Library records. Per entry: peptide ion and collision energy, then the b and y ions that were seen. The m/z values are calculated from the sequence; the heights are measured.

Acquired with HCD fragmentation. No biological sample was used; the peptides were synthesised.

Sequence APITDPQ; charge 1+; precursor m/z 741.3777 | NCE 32
(498.256 450) (b5);
(460.204 40) (y4);
(383.229 100) (b4);
(359.156 120) (y3);
(282.181 140) (b3);
(244.129 999) (y2);
(169.097 170) (b2);
(147.076 40) (y1)

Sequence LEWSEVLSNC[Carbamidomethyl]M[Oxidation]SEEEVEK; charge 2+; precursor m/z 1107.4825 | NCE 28
(1698.720 60) (y14);
(1569.677 120) (y13);
(1470.609 549) (y12);
(1357.525 999) (y11);
(1270.493 400) (y10);
(1156.450 110) (y9);
(996.419 90) (y8);
(986.419 210) (y16^2);
(857.440 290) (b7);
(849.384 90) (y7);
(744.356 490) (b6);
(645.288 320) (b5);
(633.309 110) (y5);
(504.266 110) (y4);
(429.213 310) (b3);
(375.224 220) (y3);
(276.155 290) (y2);
(243.134 200) (b2);
(147.113 80) (y1)

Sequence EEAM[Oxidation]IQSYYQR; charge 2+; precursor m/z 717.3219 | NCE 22
(1259.525 30) (b10);
(1175.551 190) (y9);
(1131.466 40) (b9);
(1104.514 130) (y8);
(968.403 50) (b8);
(957.479 539) (y7);
(844.395 999) (y6);
(805.340 50) (b7);
(718.308 120) (b6);
(716.336 919) (y5);
(652.801 30) (y10^2);
(629.304 290) (y4);
(590.249 180) (b5);
(588.279 490) (y9^2);
(552.761 170) (y8^2);
(479.243 10) (y7^2);
(477.165 220) (b4);
(466.241 380) (y3);
(330.130 60) (b3);
(303.178 170) (y2);
(259.092 110) (b2);
(175.119 170) (y1)

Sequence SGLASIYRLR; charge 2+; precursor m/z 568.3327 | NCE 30
(961.547 350) (b9);
(878.521 250) (y7);
(848.462 340) (b8);
(807.484 430) (y6);
(720.452 110) (y5);
(692.361 110) (b7);
(607.367 160) (y4);
(496.306 220) (y8^2);
(439.764 350) (y7^2);
(416.214 140) (b5);
(404.245 220) (y6^2);
(360.729 100) (y5^2);
(329.182 330) (b4);
(288.203 150) (y2);
(258.145 999) (b3);
(175.119 989) (y1);
(145.061 90) (b2)

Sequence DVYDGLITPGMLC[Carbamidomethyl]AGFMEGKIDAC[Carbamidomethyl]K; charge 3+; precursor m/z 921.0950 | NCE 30
(1599.733 52) (y14);
(1486.649 135) (y13);
(1326.618 114) (y12);
(1255.581 156) (y11);
(1198.559 42) (y10);
(1135.046 31) (y21^2);
(1106.535 21) (y20^2);
(1051.491 135) (y9);
(1049.993 114) (y19^2);
(993.451 500) (y18^2);
(942.927 999) (y17^2);
(920.451 73) (y8);
(894.401 31) (y16^2);
(877.430 62) (b8);
(800.370 31) (y14^2);
(791.408 156) (y7);
(776.383 52) (b7);
(743.828 21) (y13^2);
(734.387 21) (y6);
(663.298 187) (b6);
(628.294 21) (y11^2);
(606.292 73) (y5);
(550.214 114) (b5);
(493.208 146) (y4);
(378.181 177) (y3);
(307.143 94) (y2);
(215.103 198) (b2);
(147.113 31) (y1)

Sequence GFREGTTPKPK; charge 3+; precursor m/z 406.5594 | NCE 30
(749.358 100) (b7);
(671.409 10) (y6);
(648.310 300) (b6);
(580.825 10) (y10^2);
(570.361 100) (y5);
(547.262 160) (b5);
(536.283 40) (b10^2);
(507.291 80) (y9^2);
(490.241 90) (b4);
(469.313 699) (y4);
(372.261 120) (y3);
(361.198 110) (b3);
(324.659 30) (b6^2);
(285.684 60) (y5^2);
(245.624 10) (b4^2);
(244.166 999) (y2);
(235.160 310) (y4^2);
(205.097 20) (b2);
(147.113 100) (y1)

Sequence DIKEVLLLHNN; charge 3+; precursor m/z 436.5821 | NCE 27
(723.415 80) (y6);
(698.408 380) (b6);
(610.331 709) (y5);
(585.324 999) (b5);
(540.314 110) (y9^2);
(497.247 629) (y4);
(486.256 350) (b4);
(384.163 450) (y3);
(357.213 240) (b3);
(305.669 150) (y5^2);
(247.104 40) (y2);
(229.118 100) (b2);
(133.061 100) (y1)

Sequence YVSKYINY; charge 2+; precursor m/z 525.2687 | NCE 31
(886.467 160) (y7);
(868.456 100) (b7);
(787.398 999) (y6);
(754.413 140) (b6);
(700.366 70) (y5);
(641.329 210) (b5);
(572.271 80) (y4);
(478.266 160) (b4);
(409.208 40) (y3);
(350.171 40) (b3);
(296.124 280) (y2);
(263.139 360) (b2);
(182.081 370) (y1)

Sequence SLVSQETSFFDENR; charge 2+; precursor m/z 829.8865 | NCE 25
(1458.650 120) (y12);
(1359.581 829) (y11);
(1272.549 490) (y10);
(1144.491 999) (y9);
(1015.448 829) (y8);
(979.473 50) (b9);
(914.400 470) (y7);
(827.368 280) (y6);
(786.370 90) (y13^2);
(745.373 60) (b7);
(729.828 869) (y12^2);
(680.300 529) (y5);
(644.325 120) (b6);
(636.778 110) (y10^2);
(533.231 180) (y4);
(515.282 80) (b5);
(418.204 140) (y3);
(387.224 240) (b4);
(300.192 330) (b3);
(289.162 80) (y2);
(201.123 699) (b2);
(175.119 90) (y1)

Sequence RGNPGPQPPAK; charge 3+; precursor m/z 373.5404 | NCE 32
(694.388 20) (y7);
(637.367 80) (y6);
(482.247 270) (b5);
(425.226 20) (b4);
(412.255 619) (y4);
(328.173 999) (b3);
(319.187 20) (y6^2);
(315.203 180) (y3);
(241.627 20) (b5^2);
(218.150 40) (y2);
(214.130 30) (b2);
(147.113 90) (y1)

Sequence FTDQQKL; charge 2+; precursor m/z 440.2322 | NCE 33
(732.389 999) (y6);
(631.341 899) (y5);
(516.314 230) (y4);
(492.209 60) (b4);
(388.255 280) (y3);
(364.150 50) (b3);
(316.174 50) (y5^2);
(260.197 699) (y2);
(249.123 480) (b2);
(132.102 160) (y1)

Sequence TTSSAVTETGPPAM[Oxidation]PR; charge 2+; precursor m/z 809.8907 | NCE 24
(1416.679 50) (y14);
(1347.610 40) (b14);
(1329.647 50) (y13);
(1242.615 80) (y12);
(1200.574 20) (b13);
(1171.578 330) (y11);
(1072.509 969) (y10);
(1032.484 10) (b11);
(971.461 330) (y9);
(935.432 100) (b10);
(878.410 80) (b9);
(842.419 619) (y8);
(777.362 80) (b8);
(741.371 729) (y7);
(708.843 60) (y14^2);
(684.350 999) (y6);
(665.327 20) (y13^2);
(648.320 70) (b7);
(587.297 60) (y5);
(586.292 20) (y11^2);
(547.272 220) (b6);
(490.244 20) (y4);
(448.204 170) (b5);
(419.207 90) (y3);
(377.167 20) (b4);
(290.135 10) (b3);
(272.172 210) (y2);
(203.103 50) (b2)

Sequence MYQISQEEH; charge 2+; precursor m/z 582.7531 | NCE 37
(1033.458 20) (y8);
(870.395 20) (y7);
(742.337 140) (y6);
(629.253 270) (y5);
(542.221 40) (y4);
(423.170 80) (b3);
(414.162 110) (y3);
(295.111 100) (b2);
(285.119 130) (y2);
(156.077 999) (y1)

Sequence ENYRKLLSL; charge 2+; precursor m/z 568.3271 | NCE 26
(1004.552 110) (b8);
(917.520 919) (b7);
(892.561 200) (y7);
(804.436 649) (b6);
(691.352 210) (b5);
(563.257 100) (b4);
(503.806 490) (y8^2);
(502.780 589) (b8^2);
(459.264 899) (b7^2);
(446.784 130) (y7^2);
(402.722 210) (b6^2);
(332.218 190) (y3);
(244.093 160) (b2);
(219.134 999) (y2);
(132.102 170) (y1)